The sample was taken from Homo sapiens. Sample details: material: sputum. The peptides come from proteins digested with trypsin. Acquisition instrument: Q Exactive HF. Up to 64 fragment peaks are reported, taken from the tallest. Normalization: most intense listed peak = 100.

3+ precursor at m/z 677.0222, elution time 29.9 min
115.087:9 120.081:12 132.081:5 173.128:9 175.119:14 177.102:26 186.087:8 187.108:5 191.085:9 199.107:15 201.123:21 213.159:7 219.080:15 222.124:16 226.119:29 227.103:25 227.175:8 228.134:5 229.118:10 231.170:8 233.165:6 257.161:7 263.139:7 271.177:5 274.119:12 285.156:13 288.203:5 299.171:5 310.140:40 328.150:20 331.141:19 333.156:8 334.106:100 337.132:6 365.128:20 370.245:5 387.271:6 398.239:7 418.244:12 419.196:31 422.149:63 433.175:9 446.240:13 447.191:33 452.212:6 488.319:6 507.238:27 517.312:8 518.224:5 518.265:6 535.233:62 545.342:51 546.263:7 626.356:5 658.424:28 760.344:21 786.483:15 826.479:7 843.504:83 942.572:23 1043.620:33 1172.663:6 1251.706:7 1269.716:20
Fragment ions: 175.12 is y1 | 288.20 is y2 | 387.27 is y3 | 488.32 is y4 | 545.34 is y5 | 658.42 is y6 | 786.48 is y7 | 843.50 is y8 | 942.57 is y9 | 1043.62 is y10 | 1172.66 is y11 | 1269.72 is y12 | 365.13 is b2 | 422.15 is b3 | 535.23 is b4 | 760.34 is b6 | 271.18 is y2-17 | 370.25 is y3-17 | 826.48 is y8-17 | 1251.71 is y12-18 | 626.36 is y12-18^2 | 177.10 is a1 | 337.13 is a2 | 507.24 is a4 | 173.13 is TV-28 internal | 186.09 is GQ internal | 199.11 is PE-28 internal | 201.12 is TV internal | 213.16 is VL internal | 226.12 is PQ internal | 227.10 is PE internal | 285.16 is VGQ internal | 299.17 is GQL internal | 310.14 is PET-18 internal | 328.15 is PET internal | 331.14 is C(+57.02)GL internal | 398.24 is VGQL internal | 452.21 is PQPE internal | 120.08 is immonium F
Shortlist:
1) (+57.02)-FC(+57.02)GLPQPETVGQLGTVLR: 0.90
PTMs: carbamidomethylation on the N-terminus and carbamidomethylation on C2
Precursor error: -0.7 ppm
Matched intensity: 69%
Bond coverage: 15 of 17
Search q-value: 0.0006
From protein: Myeloperoxidase (MPO, P05164)
Location: 605-622
Organism: Homo sapiens
Precursor neutral mass: 2028.045 Da
Stretches of unproven order: F1-C2, P5-Q6